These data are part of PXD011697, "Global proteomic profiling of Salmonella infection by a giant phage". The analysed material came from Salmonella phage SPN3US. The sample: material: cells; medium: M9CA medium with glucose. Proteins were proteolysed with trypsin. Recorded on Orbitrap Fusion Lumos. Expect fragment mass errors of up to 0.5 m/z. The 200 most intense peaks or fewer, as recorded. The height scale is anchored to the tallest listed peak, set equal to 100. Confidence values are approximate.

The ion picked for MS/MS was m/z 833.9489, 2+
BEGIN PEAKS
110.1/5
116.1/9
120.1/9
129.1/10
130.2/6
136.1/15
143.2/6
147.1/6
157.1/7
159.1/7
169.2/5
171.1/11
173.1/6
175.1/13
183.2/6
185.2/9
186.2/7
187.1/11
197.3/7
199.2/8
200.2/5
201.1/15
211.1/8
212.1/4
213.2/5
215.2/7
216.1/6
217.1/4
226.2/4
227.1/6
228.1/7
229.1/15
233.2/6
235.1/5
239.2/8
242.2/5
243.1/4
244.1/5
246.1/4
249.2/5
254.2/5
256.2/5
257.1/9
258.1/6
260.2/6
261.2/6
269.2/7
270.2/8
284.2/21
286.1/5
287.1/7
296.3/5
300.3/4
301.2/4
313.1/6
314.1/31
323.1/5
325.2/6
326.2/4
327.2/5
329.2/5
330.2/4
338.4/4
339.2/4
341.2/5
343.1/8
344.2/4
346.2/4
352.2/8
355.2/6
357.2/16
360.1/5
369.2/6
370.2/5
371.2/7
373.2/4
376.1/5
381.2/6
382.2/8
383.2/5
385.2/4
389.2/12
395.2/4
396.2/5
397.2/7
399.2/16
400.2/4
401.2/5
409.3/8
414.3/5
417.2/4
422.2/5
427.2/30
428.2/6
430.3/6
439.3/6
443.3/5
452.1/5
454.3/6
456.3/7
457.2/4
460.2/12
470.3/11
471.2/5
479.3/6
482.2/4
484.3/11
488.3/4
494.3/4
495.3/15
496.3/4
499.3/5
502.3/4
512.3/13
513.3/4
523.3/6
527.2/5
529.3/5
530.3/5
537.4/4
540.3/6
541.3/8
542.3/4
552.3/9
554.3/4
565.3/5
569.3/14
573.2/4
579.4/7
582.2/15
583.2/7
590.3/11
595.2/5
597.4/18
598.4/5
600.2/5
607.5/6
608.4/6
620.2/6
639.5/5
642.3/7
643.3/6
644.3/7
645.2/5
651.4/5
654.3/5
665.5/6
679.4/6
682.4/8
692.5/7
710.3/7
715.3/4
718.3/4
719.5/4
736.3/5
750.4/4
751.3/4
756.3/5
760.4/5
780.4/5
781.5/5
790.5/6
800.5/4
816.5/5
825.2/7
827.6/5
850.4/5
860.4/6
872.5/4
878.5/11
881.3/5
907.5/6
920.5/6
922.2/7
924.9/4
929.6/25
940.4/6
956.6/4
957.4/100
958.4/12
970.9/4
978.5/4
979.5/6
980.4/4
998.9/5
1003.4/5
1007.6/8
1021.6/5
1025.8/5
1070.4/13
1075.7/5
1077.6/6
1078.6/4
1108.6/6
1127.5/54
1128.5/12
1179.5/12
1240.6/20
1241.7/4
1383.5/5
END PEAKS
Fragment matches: 175.1 y1 +R | 582.2 y4 +MLY | 860.4 y6 +YD | 957.4 y7 +P | 1070.4 y8 +L | 1127.5 y9 +G | 1240.6 y10 +L | 171.1 b2 +IG | 284.2 b3 +L | 427.2 b4 +E[Methyl] | 540.3 b5 +L | 597.4 b6 +G | 940.4 y7-NH3 | 470.3 y7-H2O^2 | 409.3 b4-H2O | 579.4 b6-H2O | 256.2 a3 | 399.2 a4 | 512.3 a5 | 569.3 a6 | 136.1 Y immonium | 428.2 b4 13C | 583.2 y4 13C | 598.4 b6 13C | 958.4 y7 13C | 1128.5 y9 13C | 1241.7 y10 13C
Proposed sequence: IGLE[Methyl]LGLPYDMLYR
Confidence: high
Formula: C78H123N17O21S | Error: +1.9 ppm | Intensity explained: 29% | Cleavages seen: 9 of 13 | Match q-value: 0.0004 | Observed mass: 1665.883 Da | Order taken from the database: I1-G2, Y9-D10, M11-Y13